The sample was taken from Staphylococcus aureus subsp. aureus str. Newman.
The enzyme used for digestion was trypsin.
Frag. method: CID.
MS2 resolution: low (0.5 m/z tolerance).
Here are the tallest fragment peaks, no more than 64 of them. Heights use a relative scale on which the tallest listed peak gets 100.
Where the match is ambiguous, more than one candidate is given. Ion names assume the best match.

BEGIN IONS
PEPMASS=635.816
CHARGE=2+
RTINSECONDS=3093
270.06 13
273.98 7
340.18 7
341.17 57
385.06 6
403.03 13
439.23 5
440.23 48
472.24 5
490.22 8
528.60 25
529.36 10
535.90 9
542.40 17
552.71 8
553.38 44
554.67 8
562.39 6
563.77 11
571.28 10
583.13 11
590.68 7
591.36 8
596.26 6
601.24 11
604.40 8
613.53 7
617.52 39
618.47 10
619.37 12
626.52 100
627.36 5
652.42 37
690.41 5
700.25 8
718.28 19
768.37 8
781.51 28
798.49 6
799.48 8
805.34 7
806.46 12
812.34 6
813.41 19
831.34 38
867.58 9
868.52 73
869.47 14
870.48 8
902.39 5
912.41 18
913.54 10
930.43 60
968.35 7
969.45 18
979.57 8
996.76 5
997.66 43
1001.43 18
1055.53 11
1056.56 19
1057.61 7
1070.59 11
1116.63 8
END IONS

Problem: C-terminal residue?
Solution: Lysine (K).

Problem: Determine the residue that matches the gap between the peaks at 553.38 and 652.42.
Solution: The two peaks differ by 99.04; this matches valine (V), residue mass 99.07.

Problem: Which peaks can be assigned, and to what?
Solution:
270.06	y2 +DK(+8)
341.17	y3 +A
440.23	y4 +V
553.38	y5 +L
652.42	y6 +V
781.51	y7 +E
868.52	y8 +S
997.66	y9 +E
563.77	y10^2+ +E
273.98	b3 +SGE
403.03	b4 +E
490.22	b5 +S
718.28	b7 +EV
831.34	b8 +L
930.43	b9 +V
1001.43	b10 +A
1116.63	b11 +D
979.57	y9-H2O
385.06	b4-H2O
472.24	b5-H2O
601.24	b6-H2O
700.25	b7-H2O
813.41	b8-H2O
912.41	b9-H2O
902.39	a9
626.52	prec-H2O^2+
869.47	y8 13C
913.54	b9-H2O 13C

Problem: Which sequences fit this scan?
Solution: SGEESEVLVADK(+8)
How sure: 0.99

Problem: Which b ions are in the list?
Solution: b3, b4, b5, b7, b8, b9, b10 and b11.